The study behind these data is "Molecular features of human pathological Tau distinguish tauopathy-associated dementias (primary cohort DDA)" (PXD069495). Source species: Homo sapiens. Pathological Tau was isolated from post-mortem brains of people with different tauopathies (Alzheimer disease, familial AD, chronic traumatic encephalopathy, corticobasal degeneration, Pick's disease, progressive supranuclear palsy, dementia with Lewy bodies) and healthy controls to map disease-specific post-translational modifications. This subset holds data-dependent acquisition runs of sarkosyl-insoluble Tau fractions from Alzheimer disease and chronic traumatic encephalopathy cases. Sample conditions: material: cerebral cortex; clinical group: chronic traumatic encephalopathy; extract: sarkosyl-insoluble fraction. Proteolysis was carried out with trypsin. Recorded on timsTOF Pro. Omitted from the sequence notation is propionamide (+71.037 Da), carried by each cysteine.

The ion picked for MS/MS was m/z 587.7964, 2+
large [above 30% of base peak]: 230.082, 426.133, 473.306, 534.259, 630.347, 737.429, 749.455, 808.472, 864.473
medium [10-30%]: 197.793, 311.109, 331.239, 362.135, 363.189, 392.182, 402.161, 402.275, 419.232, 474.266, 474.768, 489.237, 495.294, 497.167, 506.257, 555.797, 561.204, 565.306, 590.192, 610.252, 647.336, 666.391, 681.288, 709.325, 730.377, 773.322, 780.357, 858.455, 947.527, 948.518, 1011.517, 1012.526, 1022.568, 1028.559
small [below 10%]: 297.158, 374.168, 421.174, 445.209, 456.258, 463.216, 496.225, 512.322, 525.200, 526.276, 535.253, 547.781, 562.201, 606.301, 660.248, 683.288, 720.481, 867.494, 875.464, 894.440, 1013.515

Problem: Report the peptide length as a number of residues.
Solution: 10 amino acid residues.

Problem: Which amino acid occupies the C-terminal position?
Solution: Residue: lysine (K).

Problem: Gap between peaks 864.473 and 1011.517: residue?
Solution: The observed gap, 147.044, agrees with the residue mass of methionine (M) with oxidation, 147.035.

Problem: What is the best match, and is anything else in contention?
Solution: YM[+15.9949]DYLAALAK
Conf.: firm
Competing matches: n/a

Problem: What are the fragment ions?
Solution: 311.109 b2, 331.239 y3, 362.135 b3-CH4SO, 392.182 int(DYL), 402.275 y4, 426.133 b3, 463.216 int(DYLA), 473.306 y5, 474.266 y9-CH4SO 2+, 506.257 y9 2+, 525.200 b4-CH4SO, 555.797 prec-CH4SO 2+, 749.455 y7, 773.322 b6, 780.357 b7-CH4SO, 864.473 y8, 1011.517 y9

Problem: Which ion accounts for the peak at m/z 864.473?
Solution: Assignment for m/z 864.473: y8, i.e. the last 8 residues (DYLAALAK), charge 1+.

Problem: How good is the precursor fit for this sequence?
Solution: Referenced to the computed m/z of 587.7943, the error is +3.6 ppm.

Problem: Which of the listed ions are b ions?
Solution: b2, b3 and b6.

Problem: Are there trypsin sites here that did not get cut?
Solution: It has none.